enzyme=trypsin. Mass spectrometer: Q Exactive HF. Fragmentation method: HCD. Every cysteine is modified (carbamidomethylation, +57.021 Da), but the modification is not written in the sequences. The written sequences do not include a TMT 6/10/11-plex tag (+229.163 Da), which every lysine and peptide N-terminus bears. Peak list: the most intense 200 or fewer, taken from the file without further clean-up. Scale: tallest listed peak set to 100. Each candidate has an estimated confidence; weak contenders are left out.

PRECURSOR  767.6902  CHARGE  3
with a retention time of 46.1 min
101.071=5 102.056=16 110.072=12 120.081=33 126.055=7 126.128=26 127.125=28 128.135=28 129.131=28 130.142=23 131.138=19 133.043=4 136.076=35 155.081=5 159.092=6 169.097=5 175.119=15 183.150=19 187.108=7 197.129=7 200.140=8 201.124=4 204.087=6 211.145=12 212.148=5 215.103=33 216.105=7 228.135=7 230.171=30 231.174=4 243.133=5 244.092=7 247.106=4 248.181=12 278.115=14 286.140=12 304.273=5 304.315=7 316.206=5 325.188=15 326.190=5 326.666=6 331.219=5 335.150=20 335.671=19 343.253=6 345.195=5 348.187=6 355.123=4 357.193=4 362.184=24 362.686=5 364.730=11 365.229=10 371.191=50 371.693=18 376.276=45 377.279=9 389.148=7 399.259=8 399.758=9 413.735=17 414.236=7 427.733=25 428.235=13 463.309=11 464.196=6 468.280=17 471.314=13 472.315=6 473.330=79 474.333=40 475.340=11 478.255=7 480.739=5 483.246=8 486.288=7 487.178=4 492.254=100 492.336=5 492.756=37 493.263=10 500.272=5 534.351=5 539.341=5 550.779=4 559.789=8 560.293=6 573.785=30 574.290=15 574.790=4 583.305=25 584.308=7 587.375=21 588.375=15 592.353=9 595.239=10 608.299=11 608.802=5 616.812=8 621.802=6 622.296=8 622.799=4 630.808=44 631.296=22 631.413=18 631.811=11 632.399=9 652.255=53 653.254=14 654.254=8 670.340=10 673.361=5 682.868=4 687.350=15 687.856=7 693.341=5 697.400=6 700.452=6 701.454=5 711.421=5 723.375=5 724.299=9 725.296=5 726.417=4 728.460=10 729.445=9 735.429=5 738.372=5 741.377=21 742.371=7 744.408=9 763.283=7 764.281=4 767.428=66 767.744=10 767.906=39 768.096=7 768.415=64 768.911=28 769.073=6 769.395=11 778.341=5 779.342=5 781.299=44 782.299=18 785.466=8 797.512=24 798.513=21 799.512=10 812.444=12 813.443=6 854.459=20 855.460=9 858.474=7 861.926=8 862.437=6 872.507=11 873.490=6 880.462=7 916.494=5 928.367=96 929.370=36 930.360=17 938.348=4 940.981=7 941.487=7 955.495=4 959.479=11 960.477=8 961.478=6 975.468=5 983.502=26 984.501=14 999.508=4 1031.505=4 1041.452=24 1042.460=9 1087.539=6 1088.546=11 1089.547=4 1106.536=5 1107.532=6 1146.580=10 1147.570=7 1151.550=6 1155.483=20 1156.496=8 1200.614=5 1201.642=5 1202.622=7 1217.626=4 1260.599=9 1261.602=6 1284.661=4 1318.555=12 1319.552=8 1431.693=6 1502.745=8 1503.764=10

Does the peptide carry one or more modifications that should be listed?
Yes, the peptide bears deamidation on N3.

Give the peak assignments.
imm. E 102.056, imm. H 110.072, imm. F 120.081, reporter 126.128, reporter 127.125, reporter 128.135, reporter 129.131, reporter 130.142, reporter 131.138, imm. C(cam) 133.043, imm. Y 136.076, y1 175.119, internal-NI-CO 200.140, internal-NI 228.135, tag ion 230.171, tag ion isotope 231.174, internal-LE 243.133, internal-YN 278.115, b4-H2O++ 326.666, b1 331.219, y2 335.150, b4++ 335.671, b5-H2O++ 362.184, b5-H2O++ isotope 362.686, b5++ 371.191, b5++ isotope 371.693, b6++ 427.733, b6++ isotope 428.235, y3 464.196, b2 468.280, b7-H2O++ 483.246, b7++ 492.254, b7++ isotope 492.756, b7++ 2nd isotope 493.263, b8++ 573.785, b8++ isotope 574.290, b8++ 2nd isotope 574.790, b3 583.305, b3 isotope 584.308, y4 595.239, b9-H2O++ 621.802, b9-NH3++ 622.296, b9-NH3++ isotope 622.799, b9++ 630.808, y5 652.255, y5 isotope 653.254, y5 2nd isotope 654.254, b4 670.340, b10++ 687.350, b10++ isotope 687.856, y11++ 724.299, b5 741.377, y6-H2O 763.283, y6-H2O isotope 764.281, y6 781.299, y6 isotope 782.299, b6 854.459, b6 isotope 855.460, y7 928.367, y7 isotope 929.370, b7 983.502, b7 isotope 984.501, y8 1041.452, y8 isotope 1042.460, b9 1260.599, b9 isotope 1261.602, y10 1318.555, y10 isotope 1319.552, b11-H2O 1502.745

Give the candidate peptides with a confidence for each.
THN(+0.98)SALEYNIFEGMECR
Confidence: near certain, 99%

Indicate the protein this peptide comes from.
Dihydropyrimidinase-related protein 2 (Dpysl2, P47942), residues 424 to 440.

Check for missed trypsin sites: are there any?
None.

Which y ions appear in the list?
y1, y2, y3, y4, y5, y6, y7, y8, y10 and y11.